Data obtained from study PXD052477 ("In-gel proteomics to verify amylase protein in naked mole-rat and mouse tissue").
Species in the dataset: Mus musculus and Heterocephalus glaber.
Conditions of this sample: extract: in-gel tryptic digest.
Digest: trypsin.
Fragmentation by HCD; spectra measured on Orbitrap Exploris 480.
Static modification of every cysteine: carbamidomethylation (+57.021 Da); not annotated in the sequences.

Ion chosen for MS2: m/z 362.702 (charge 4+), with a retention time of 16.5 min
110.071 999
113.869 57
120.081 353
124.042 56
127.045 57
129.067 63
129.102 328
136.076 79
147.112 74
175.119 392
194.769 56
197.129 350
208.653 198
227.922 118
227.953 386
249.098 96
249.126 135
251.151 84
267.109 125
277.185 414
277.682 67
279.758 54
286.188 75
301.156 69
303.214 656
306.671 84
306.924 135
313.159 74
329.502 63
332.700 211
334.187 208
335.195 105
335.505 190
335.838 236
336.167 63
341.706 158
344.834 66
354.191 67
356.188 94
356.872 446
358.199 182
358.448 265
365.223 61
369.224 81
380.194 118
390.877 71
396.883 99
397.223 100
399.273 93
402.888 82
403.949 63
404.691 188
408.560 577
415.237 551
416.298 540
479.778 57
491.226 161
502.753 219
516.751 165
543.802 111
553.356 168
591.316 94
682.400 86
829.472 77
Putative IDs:
#1 KTGQSVYMHLKR, 90%
PTMs: none; Molecular formula: C63H106N20O17S; Bond coverage: 4 of 11; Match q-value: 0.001; Neutral mass: 1446.779 Da; Stretches of unproven order: K1-M8
Annotated peaks: imm. H (110.071), imm. Y (136.076), y1 (175.119), y3(2+) (208.653), internal HL (251.151), y4(2+) (277.185), y2-17 (286.188), y2 (303.214), y5-17(2+) (334.187), b9(3+) (344.834), prec-18(4+) (358.199), prec-17(4+) (358.448), b4-18 (397.223), y3-17 (399.273), y3 (416.298), b9(2+) (516.751), y4 (553.356)